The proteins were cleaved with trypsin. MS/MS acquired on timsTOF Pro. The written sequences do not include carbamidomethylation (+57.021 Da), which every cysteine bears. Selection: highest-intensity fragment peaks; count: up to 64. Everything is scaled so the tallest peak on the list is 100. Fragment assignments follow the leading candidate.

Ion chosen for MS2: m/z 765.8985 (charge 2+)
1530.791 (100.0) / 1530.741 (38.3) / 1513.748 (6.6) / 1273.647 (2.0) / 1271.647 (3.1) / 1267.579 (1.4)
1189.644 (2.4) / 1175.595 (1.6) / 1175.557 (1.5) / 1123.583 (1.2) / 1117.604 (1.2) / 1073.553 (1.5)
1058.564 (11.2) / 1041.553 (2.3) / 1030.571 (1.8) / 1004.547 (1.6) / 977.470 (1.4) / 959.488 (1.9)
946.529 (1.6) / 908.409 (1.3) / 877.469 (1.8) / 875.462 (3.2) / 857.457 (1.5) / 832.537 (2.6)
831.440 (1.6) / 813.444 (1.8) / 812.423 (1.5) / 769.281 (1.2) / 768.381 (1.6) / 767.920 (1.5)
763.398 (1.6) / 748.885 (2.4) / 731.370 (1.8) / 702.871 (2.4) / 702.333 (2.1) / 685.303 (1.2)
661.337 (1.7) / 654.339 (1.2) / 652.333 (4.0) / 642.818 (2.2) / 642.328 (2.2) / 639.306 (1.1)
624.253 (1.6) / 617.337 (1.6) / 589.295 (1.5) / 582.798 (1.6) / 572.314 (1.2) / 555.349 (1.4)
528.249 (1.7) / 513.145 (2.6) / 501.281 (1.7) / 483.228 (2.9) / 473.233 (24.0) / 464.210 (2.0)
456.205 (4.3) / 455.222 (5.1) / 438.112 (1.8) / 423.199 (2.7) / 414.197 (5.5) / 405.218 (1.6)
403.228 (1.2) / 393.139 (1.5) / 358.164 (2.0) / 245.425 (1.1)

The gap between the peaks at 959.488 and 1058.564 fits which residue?
Gap 99.076: valine (V), residue mass 99.068.

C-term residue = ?
K (lysine).

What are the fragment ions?
473.233 y4, 572.314 y5, 875.462 y8, 1117.604 y10, 652.333 y12++, 414.197 b4, 528.249 b5, 812.423 b8, 959.488 b9, 1058.564 b10, 455.222 y4-H2O, 456.205 y4-NH3, 702.333 y6-NH3, 857.457 y8-H2O, 639.306 b6-NH3, 1041.553 b10-NH3, 1030.571 a10, 1530.791 p

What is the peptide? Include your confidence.
- NIDANKGVFVPDNK, 99%

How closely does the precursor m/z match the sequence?
Expected m/z 765.8992; deviation -0.9 ppm.